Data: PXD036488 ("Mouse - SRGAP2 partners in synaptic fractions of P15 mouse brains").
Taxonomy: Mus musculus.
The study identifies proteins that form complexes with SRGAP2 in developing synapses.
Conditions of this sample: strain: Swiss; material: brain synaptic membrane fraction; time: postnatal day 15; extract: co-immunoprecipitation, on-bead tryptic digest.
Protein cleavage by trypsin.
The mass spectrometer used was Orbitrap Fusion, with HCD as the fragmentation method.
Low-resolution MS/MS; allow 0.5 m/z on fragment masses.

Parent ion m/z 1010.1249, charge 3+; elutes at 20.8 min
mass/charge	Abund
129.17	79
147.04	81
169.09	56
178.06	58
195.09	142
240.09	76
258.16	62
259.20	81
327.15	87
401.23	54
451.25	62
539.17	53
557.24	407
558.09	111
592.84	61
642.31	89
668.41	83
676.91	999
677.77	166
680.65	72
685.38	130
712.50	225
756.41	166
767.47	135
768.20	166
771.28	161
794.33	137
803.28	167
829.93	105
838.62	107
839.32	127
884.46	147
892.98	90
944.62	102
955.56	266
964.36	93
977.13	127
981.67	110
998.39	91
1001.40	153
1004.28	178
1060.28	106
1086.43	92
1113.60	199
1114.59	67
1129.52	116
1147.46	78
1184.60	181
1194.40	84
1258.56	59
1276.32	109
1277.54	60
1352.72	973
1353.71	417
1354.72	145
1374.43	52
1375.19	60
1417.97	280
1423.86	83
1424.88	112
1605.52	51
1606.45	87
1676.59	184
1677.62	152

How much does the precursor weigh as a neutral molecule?
Neutral mass = 3 × (m/z − 1.00728) = 3027.353 Da.

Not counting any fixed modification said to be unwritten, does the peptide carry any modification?
No.

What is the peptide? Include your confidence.
1. GHSGSSEESSDSEEEAAPAASAAQAKPALEK, 0.99

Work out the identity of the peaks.
y1-H2O = 129.17, y1 = 147.04, b2-NH3 = 178.06, b2 = 195.09, y2-H2O = 258.16, y5-H2O = 539.17, y5 = 557.24, y5 M+1 = 558.09, y12^2 = 592.84, b7 = 642.31, y6-NH3 = 668.41, y14^2 = 676.91, y6 = 685.38, y15^2 = 712.50, y7 = 756.41, b15^2 = 768.20, b8 = 771.28, b16-H2O^2 = 794.33, b16^2 = 803.28, b17-H2O^2 = 829.93, y8 = 884.46, y9 = 955.56, p-H2O^3 = 1004.28, b11 = 1060.28, y22^2 = 1086.43, y11 = 1113.60, y11 M+1 = 1114.59, y23^2 = 1129.52, b12 = 1147.46, y12 = 1184.60, y24^2 = 1194.40, b13 or b27-H2O^2 = 1276.32, y14 = 1352.72, y14 M+1 = 1353.71, y28^2 = 1374.43, y29^2 = 1417.97, y15 = 1423.86, b16 = 1605.52, b17 = 1676.59, b17 M+1 = 1677.62